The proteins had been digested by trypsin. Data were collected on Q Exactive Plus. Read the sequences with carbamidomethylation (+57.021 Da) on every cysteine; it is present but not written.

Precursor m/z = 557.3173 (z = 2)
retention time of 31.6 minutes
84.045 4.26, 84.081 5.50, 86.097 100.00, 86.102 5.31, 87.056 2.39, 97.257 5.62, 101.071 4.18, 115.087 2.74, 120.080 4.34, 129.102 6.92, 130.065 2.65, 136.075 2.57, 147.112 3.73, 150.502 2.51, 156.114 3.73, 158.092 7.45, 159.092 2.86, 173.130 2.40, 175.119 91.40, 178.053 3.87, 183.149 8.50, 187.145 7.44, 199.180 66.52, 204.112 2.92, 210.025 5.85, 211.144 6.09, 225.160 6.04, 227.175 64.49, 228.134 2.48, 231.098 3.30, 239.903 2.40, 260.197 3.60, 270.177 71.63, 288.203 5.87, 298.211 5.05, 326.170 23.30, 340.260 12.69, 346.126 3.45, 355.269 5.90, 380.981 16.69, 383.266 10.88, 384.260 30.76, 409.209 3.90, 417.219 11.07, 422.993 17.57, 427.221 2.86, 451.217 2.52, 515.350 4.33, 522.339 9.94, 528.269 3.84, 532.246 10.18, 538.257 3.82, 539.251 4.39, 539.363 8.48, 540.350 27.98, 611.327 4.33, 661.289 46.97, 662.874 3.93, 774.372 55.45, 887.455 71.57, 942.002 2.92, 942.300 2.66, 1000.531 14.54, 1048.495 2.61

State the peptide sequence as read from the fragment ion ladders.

The precursor ion (m/z 557.3173, charge 2+) has a neutral mass of 1112.620 Da.

y series read C-terminus first; origin at water plus a proton (19.018):
y1 175.119: +156.101 = R
y3 417.219: +242.100 = tentatively N + Q, order unknown
y4 532.246: +115.027 = D
y5 661.289: +129.043 = E
y6 774.372: +113.083 = L/I
y7 887.455: +113.083 = L/I
y8 1000.531: +113.076 = L/I
Mass difference, last y ion to MH+: 113.10 = L/I

For the b series, read from the N-terminus and start from a proton (1.007):
b2 227.175: +226.168 = maybe L/I + L/I
b3 340.260: +113.085 = L/I

These singly charged ions give only part of the sequence: LLLLED<242.100>R. I and L are not distinguished.

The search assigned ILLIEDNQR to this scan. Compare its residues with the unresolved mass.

242.100 Da is NQ, whose residues add up to 242.102.
Total: 1112.619 Da calculated, 1112.620 Da from the precursor.

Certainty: 99%
Fragment annotation: Imm-E-H2O (84.045) | Imm-L/I (86.097) | Imm-N (87.056) | Imm-Q (101.071) | y_1-NH3+ (158.092) | y_1+ (175.119) | a_2+ (199.180) | b_2+ (227.175) | b_3+ (340.260) | y_3+ (417.219) | y_4+ (532.246) | y_5+ (661.289) | y_6+ (774.372) | y_7+ (887.455) | y_8+ (1000.531)